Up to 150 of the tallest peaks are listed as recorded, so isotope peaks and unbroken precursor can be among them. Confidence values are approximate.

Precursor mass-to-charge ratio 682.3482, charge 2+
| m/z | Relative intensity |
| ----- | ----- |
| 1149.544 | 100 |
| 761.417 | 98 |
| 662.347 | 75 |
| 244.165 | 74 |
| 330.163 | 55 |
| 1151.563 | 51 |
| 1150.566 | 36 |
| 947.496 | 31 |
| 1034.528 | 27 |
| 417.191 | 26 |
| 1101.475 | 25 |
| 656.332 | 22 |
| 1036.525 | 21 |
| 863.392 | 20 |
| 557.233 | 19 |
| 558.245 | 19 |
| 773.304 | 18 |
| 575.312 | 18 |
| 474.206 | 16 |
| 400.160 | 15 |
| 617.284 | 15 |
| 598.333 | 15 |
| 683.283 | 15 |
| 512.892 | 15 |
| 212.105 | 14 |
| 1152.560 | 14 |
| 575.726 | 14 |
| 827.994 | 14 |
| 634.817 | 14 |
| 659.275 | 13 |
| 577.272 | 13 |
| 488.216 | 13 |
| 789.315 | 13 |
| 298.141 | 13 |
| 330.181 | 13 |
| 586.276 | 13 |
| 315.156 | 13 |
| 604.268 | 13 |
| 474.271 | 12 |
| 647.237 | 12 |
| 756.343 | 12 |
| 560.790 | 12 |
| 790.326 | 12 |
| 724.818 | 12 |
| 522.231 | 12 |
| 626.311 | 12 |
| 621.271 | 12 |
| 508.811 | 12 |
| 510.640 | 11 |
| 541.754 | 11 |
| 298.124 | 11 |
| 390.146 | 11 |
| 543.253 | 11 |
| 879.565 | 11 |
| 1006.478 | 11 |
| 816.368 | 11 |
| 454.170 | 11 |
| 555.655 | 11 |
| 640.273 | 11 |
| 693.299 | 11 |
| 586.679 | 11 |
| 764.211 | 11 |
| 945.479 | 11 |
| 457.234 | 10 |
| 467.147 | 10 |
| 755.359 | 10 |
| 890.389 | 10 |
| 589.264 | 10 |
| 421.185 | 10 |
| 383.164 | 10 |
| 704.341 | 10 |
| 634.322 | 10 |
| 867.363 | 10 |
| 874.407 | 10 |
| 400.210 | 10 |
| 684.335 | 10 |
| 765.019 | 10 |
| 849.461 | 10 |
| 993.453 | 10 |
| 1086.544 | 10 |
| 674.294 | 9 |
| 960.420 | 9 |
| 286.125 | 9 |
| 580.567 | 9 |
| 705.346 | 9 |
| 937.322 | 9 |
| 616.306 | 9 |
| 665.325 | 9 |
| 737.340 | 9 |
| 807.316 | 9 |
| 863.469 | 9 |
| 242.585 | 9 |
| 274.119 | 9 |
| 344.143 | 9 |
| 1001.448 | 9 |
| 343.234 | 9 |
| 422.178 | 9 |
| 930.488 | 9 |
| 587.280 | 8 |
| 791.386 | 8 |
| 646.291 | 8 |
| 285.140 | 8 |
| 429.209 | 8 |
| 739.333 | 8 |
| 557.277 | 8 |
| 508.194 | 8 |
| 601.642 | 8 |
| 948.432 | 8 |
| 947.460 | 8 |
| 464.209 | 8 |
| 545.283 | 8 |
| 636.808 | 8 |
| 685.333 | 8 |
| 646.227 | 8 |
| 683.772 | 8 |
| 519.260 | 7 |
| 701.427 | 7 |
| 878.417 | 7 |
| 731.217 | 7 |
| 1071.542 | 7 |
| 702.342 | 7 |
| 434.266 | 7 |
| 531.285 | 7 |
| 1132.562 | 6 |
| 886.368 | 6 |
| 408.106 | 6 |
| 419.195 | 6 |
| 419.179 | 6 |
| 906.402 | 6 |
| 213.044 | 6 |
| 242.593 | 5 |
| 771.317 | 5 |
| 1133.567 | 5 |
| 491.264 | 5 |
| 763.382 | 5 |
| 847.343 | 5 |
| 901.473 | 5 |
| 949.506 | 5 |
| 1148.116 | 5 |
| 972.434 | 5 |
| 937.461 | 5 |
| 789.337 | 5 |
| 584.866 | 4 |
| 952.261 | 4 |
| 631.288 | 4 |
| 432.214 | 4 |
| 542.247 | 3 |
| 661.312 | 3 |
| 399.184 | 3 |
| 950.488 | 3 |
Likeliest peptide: TIDSWVSTMVPK
Assignment confidence: secure, 99%
Modifications: none; Chemical formula: C61H98N14O19S; Precursor error: -2.6 ppm; Backbone bonds with an ion: 9 of 11; Measured neutral mass: 1362.682 Da
Fragment matches:
244.17 y2+
343.23 y3+
474.27 y4+
575.31 y5+
662.35 y6+
761.42 y7+
947.50 y8+
1034.53 y9+
1149.54 y10+
330.16 b3+
417.19 b4+
702.34 b6+
399.18 b4-H2O+
684.34 b6-H2O+
419.20 VSTM internal
685.33 b6-H2O+ isotope

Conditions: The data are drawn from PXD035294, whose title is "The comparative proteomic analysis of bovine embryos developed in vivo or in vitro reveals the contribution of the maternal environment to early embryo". The specimen is from Bos taurus. Experimental condition: material: pool of 4 embryos; time: 4-6 cell stage. Digestion: trypsin. The instrument was timsTOF.